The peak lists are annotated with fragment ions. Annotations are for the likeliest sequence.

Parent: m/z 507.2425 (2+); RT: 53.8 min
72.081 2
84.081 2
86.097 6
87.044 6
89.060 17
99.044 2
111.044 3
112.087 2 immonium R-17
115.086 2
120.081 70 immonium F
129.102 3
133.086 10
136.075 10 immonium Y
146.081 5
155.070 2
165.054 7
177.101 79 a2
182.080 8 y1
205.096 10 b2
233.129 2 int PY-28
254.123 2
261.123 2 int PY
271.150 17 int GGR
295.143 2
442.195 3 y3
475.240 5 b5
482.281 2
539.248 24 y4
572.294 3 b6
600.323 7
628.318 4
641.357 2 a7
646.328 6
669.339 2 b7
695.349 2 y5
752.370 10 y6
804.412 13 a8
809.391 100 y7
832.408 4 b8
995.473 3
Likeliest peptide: GFGGRPPYY
Match confidence: 0.90
Formula: C49H64N12O12 | Calculated mass: 1012.4767 Da | Bond coverage: 7 of 8 | Protein: Enamelin (ENAM, Q9NRM1) | Protein's organism: Homo sapiens | Measured neutral mass: 1012.470 Da | Stretches of unproven order: G1-F2

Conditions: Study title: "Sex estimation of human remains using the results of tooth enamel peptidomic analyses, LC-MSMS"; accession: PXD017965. The sample originates from Homo sapiens. Recorded for this sample: material: tooth enamel (archaeological remains). Prep note: protease digestion skipped. Spectra were acquired on Q Exactive.